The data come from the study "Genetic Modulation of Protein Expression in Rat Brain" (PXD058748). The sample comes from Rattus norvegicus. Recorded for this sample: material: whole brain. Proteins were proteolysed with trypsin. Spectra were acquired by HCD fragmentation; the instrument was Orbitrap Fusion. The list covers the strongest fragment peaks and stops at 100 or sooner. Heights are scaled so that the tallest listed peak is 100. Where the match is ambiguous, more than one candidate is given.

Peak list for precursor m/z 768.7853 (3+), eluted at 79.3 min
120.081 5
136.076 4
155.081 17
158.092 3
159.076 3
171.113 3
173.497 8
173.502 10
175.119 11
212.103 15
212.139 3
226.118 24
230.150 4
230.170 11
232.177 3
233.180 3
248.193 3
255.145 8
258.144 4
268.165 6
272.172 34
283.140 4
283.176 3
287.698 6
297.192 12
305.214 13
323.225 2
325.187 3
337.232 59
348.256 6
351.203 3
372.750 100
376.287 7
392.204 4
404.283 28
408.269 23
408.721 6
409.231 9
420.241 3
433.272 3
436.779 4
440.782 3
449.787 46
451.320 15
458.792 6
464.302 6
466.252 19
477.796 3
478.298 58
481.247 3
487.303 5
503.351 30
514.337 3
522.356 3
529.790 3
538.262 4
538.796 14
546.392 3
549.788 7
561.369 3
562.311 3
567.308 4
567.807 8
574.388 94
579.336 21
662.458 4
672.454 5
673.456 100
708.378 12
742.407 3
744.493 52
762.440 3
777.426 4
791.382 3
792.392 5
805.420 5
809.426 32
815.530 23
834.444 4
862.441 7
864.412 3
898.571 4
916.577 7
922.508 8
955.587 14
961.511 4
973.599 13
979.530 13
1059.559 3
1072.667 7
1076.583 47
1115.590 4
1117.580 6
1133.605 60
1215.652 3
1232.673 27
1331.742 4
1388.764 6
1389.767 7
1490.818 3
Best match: [+304.2071]-VVAVAATGVVGPGLTELGHPR
ID confidence: secure
Molecular formula: C97[13C]7H175N27[15N]2O29
Error: +2.4 ppm
Explained intensity: 60%
Bonds covered: 20 of 20
From protein: AT hook, DNA binding motif, containing 1 (Ahdc1, D4A5R3)
Protein's organism: Rattus norvegicus
Residues whose order the peaks leave open: none
Assignments: [(673.46, "b4"), (574.39, "b3"), (1133.61, "y11"), (744.49, "b5"), (1076.58, "y10"), (272.17, "y2"), (809.43, "y7"), (503.35, "b2"), (404.28, "b1"), (1232.67, "y12"), (815.53, "b6"), (579.34, "y5"), (466.25, "y4"), (155.08, "int GP"), (212.10, "int GPG"), (538.80, "y10 2+"), (955.59, "b8-H2O"), (979.53, "y9"), (305.21, "tag ion"), (973.60, "b8"), (708.38, "y6"), (175.12, "y1"), (409.23, "y3"), (255.15, "y2-NH3"), (922.51, "y8"), (1389.77, "y14 isotope"), (1072.67, "b9"), (916.58, "b7"), (376.29, "a1"), (268.17, "int PGL"), (1388.76, "y14"), (792.39, "y7-NH3"), (1115.59, "y11-H2O"), (258.14, "int TGV"), (1331.74, "y13"), (392.20, "y3-NH3"), (567.31, "y11 2+"), (898.57, "b7-H2O"), (325.19, "int GPGL"), (1059.56, "y10-NH3"), (529.79, "y10-H2O 2+"), (159.08, "int TG"), (1215.65, "y12-NH3"), (546.39, "a3"), (562.31, "y5-NH3"), (158.09, "y1-NH3"), (171.11, "int VA")]